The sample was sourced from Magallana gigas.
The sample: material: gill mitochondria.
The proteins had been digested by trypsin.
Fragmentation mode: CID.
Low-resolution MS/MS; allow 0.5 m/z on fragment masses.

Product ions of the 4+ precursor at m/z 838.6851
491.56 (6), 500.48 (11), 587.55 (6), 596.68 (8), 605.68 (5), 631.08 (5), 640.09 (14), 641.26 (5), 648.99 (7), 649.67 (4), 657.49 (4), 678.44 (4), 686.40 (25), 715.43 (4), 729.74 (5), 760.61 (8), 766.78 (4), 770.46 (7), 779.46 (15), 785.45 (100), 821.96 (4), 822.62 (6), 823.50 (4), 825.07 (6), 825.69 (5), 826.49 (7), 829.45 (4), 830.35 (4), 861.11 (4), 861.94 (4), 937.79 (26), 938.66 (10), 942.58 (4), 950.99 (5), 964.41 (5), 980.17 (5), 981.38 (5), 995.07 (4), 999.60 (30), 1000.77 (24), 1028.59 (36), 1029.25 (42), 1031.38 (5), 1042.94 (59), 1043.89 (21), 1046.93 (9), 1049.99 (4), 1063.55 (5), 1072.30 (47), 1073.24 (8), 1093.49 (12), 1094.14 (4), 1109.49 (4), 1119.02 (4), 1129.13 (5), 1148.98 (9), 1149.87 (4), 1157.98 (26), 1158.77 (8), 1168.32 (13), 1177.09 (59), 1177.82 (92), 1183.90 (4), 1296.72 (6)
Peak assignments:
ion	m/z
b9²⁺	500.48
b12-H2O²⁺	640.09
y6	678.44
y17³⁺	686.40
b7	770.46
y20³⁺	785.45
y16²⁺	980.17
b9	999.60
b9+i	1000.77
y17²⁺	1028.59
y27³⁺	1046.93
y18²⁺	1072.30
y20-H2O²⁺	1168.32
y20²⁺	1177.09
b12	1296.72
Candidates, best first:
- TIKGQLETQPLSPPLQKLEDFYM(ox)TDSISR: strong
Mods: oxidation on M23
Matched intensity: 43%
Cleavages seen: 7 of 28
Order not fixed by the main ion series: T1-I2, K3-E7, T8-Q9, P10-L11, P14-M23, T24-R29